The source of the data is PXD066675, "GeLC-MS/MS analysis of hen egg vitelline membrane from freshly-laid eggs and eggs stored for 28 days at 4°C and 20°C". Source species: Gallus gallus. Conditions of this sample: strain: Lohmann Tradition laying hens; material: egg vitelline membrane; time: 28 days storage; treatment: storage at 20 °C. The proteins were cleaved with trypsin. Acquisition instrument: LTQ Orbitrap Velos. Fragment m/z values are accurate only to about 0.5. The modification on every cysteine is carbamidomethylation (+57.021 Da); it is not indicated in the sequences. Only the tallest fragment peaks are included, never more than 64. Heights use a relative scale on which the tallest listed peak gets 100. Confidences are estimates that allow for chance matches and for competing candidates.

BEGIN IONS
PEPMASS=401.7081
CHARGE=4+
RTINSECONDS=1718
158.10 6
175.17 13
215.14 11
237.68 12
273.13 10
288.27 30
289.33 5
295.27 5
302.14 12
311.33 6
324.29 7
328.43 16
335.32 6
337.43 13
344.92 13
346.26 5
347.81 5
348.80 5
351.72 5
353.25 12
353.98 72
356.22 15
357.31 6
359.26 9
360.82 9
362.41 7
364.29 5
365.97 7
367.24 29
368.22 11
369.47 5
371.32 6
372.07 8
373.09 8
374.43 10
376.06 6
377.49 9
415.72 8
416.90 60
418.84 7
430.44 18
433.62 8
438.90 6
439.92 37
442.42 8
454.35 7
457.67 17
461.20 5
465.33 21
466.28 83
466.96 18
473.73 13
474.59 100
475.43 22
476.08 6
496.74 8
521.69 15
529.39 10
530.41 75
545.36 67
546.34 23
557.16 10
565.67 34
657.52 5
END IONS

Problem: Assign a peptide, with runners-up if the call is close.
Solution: NRCKGTDVQAWIR, 99%

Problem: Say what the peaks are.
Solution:
m/z 474.59: y3+
m/z 466.28: b8++
m/z 530.41: b9++
m/z 353.98: b9+++
m/z 545.36: y4+
m/z 416.90: b7++
m/z 439.92: b11+++
m/z 565.67: b10++
m/z 288.27: y2+
m/z 546.34: y4+ isotope
m/z 475.43: y3+ isotope
m/z 175.17: y1+
m/z 337.43: y5++
m/z 359.26: b6++

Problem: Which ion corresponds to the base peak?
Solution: m/z: 474.59 | Ion: y3+ | Description: the last 3 residues (WIR), charge 1+

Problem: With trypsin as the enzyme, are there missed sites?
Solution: 2: after R2 and K4.